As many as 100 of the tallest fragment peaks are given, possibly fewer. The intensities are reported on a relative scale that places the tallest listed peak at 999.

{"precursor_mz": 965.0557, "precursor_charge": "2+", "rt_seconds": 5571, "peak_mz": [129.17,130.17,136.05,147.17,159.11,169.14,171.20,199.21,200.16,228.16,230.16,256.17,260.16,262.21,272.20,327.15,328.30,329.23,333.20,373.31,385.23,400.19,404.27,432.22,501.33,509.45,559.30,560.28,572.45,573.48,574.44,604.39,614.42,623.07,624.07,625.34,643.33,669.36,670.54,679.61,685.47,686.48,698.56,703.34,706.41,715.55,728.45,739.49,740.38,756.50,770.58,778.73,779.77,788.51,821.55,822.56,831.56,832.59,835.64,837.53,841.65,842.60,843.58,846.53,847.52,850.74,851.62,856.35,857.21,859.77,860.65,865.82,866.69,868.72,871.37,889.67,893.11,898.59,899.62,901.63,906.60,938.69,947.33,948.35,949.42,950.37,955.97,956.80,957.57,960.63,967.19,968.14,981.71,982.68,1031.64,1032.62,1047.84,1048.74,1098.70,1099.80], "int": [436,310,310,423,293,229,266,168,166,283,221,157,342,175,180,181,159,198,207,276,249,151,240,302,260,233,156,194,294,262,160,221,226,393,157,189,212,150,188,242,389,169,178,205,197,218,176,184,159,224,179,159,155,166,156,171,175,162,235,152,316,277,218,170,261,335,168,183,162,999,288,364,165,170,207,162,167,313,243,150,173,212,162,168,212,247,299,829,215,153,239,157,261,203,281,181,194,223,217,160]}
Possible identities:
- KTGLSSEQTVNVLAQILK - 0.99
Modifications: none | Elemental formula: C84H149N23O28 | Calculated monoisotopic mass: 1928.0942 Da | Precursor error: +1.4 ppm | Matched intensity: 24% | Neutral mass: 1928.097 Da
Marked peaks: 129.17 is y1-18, 147.17 is y1, 230.16 is b2, 260.16 is y2, 373.31 is y3, 400.19 is b4, 501.33 is y4, 572.45 is y5, 623.07 is b12^2, 685.47 is y6, 686.48 is y6 M+1, 703.34 is b7, 831.56 is b8, 850.74 is y16^2, 898.59 is y8, 955.97 is parent-18^2, 1031.64 is b10, 1032.62 is b10 M+1, 1098.70 is y10, 1099.80 is y10 M+1

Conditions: The sample under study is from Homo sapiens. Sample details: strain: HEK-293T/17; material: cells, whole-cell extract; extract: streptavidin affinity purification, on-bead tryptic digest. Protease used: trypsin. The fragmentation method was HCD, and the measurements were made on Orbitrap Fusion. Fragment m/z values are accurate only to about 0.5.